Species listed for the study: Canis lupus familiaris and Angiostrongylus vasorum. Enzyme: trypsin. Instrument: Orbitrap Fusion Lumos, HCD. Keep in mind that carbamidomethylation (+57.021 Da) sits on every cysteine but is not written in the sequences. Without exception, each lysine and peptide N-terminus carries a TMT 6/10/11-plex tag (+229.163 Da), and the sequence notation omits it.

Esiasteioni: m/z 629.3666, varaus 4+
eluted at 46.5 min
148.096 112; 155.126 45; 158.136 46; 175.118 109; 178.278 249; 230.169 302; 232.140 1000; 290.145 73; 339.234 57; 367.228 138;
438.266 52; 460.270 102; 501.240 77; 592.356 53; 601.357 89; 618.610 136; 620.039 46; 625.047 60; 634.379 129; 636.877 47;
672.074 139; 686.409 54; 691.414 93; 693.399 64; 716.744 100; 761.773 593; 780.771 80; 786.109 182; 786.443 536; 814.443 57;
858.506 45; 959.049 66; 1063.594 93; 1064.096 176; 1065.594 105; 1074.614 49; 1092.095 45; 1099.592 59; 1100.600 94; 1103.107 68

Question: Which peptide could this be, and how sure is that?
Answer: HACSKTVTKTVIGPDGR
How sure: high, 99%

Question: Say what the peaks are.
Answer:
y2	232.140
b15 3+	761.773
whole tag	230.169
b12 3+	672.074
b1	367.228
b11 3+	634.379
y1	175.118
y16 3+	716.744
b10 3+	601.357
y5	501.240
y8	814.443
a1	339.234
y11 2+	686.409
b2	438.266
y16 2+	1074.614
y10 2+	636.877

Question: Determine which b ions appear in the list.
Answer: b1, b2, b10, b11, b12 and b15.

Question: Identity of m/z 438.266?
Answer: At m/z 438.266 the ion is b2, which denotes the first 2 residues (HA), charge 1+.

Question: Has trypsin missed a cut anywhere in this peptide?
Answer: 2, C-terminal to K5 and K9.

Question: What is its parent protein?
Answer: Fibrinogen A-alpha-chain (Q28243, Canis lupus), residues 316 to 332 (other genes whose proteins hold it: 1).